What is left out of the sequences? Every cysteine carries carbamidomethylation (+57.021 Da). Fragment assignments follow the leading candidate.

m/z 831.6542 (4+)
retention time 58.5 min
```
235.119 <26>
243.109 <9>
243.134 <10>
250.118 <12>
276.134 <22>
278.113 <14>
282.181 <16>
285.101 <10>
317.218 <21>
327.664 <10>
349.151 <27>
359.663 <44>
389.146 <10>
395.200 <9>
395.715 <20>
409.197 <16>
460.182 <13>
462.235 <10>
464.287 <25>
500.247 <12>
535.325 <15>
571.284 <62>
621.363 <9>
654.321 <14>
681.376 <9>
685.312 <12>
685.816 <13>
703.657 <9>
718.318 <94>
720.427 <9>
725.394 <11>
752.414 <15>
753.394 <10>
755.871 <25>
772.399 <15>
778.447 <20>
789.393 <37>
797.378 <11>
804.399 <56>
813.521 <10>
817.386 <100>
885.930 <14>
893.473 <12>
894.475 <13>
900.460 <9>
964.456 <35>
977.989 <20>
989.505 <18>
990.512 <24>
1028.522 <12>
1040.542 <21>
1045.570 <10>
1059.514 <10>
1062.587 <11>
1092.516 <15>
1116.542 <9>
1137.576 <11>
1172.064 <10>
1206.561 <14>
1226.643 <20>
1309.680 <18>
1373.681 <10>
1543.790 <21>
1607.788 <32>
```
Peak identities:
| m/z | ion |
|---|---|
| 235.119 | PH internal |
| 243.109 | QN internal |
| 250.118 | NY-CO internal |
| 276.134 | FQ internal |
| 278.113 | NY internal |
| 285.101 | HM(+15.99) internal |
| 317.218 | y(3) |
| 349.151 | NYA internal |
| 359.663 | b(6)++ |
| 409.197 | b(7)++ |
| 462.235 | NYAL internal |
| 464.287 | y(4) |
| 500.247 | b(4) |
| 571.284 | b(5) |
| 654.321 | b(6)-CH4SO |
| 685.312 | b(11)++ |
| 685.816 | b(11)++ 13C |
| 718.318 | b(6) |
| 753.394 | b(7)-CH4SO |
| 755.871 | y(13)++ |
| 772.399 | y(14)-CH4SO++ |
| 778.447 | y(7) |
| 789.393 | a(7) |
| 804.399 | y(14)++ |
| 817.386 | b(7) |
| 885.930 | y(15)++ |
| 893.473 | y(8) |
| 894.475 | y(8) 13C |
| 900.460 | b(8)-CH4SO |
| 964.456 | b(8) |
| 977.989 | y(17)++ |
| 1028.522 | b(9)-CH4SO |
| 1040.542 | y(9) |
| 1059.514 | y(18)++ |
| 1092.516 | b(9) |
| 1116.542 | y(19)++ |
| 1172.064 | y(20)-NH3++ |
| 1206.561 | b(10) |
| 1226.643 | y(11) |
| 1309.680 | y(12)-CH4SO |
| 1373.681 | y(12) |
| 1543.790 | y(14)-CH4SO |
| 1607.788 | y(14) |
Sequences that fit:
1) DRDIAM(+15.99)VFQNYALYPHM(+15.99)SVFDNISFGLK: 0.99
Mods: oxidation on M6 and oxidation on M17; Molecular formula: C151H223N37O44S2; From protein: Sugar-binding transport ATP-binding protein (COPRO5265_0369, B5Y7I8); Organism: Coprothermobacter proteolyticus; Precursor neutral mass: 3322.588 Da

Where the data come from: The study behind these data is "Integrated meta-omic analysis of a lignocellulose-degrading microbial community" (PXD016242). Recorded for this sample: organism: SEM1b microbial consortium (Ruminiclostridium thermocellum, Coprothermobacter proteolyticus, Methanothermobacter thermautotrophicus and others); material: cells from culture; medium: spruce cellulose medium; time: 23 h. Protease for the digest: trypsin. Fragmentation was carried out by HCD, with Q Exactive as the instrument.